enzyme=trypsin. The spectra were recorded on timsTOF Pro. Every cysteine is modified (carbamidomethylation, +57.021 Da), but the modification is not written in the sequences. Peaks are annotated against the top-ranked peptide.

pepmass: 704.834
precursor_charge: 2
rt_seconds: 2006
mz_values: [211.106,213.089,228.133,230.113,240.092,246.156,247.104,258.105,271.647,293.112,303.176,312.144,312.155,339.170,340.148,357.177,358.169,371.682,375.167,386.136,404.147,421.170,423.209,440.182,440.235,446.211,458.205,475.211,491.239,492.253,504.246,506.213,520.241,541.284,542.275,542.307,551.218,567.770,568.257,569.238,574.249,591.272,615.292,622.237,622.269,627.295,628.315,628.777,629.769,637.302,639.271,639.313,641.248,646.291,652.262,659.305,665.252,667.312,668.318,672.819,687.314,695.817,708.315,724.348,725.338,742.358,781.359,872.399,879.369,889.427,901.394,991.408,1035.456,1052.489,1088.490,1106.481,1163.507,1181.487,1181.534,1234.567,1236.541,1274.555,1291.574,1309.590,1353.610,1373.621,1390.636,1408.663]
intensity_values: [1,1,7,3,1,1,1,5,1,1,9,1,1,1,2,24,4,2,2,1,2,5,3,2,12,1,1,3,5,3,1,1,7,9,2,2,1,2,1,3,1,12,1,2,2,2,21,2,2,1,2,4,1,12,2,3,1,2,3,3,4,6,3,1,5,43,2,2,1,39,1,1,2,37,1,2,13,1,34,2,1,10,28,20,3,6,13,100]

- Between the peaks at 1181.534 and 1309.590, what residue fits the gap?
  The observed gap, 128.056, agrees with the residue mass of glutamine (Q), 128.059.

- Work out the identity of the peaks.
  246.156 -> y2; 303.176 -> y3; 440.235 -> y4; 541.284 -> y5; 628.315 -> y6; 742.358 -> y7; 371.682 -> y7^2; 889.427 -> y8; 1052.489 -> y9; 1181.534 -> y10; 591.272 -> y10^2; 1309.590 -> y11; 228.133 -> b2; 357.177 -> b3; 520.241 -> b4; 667.312 -> b5; 781.359 -> b6; 1106.481 -> b9; 1163.507 -> b10; 423.209 -> y4-NH3; 724.348 -> y7-H2O; 725.338 -> y7-NH3; 872.399 -> y8-NH3; 1035.456 -> y9-NH3; 1291.574 -> y11-H2O; 646.291 -> y11-H2O^2; 211.106 -> b2-NH3; 339.170 -> b3-H2O; 340.148 -> b3-NH3; 1088.490 -> b9-H2O; 639.313 -> a5; 1408.663 -> precursor; 293.112 -> internal EY; 421.170 -> internal QEY; 440.182 -> internal EYF

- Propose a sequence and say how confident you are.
  VQEYFNSTHGAR, confident, 99%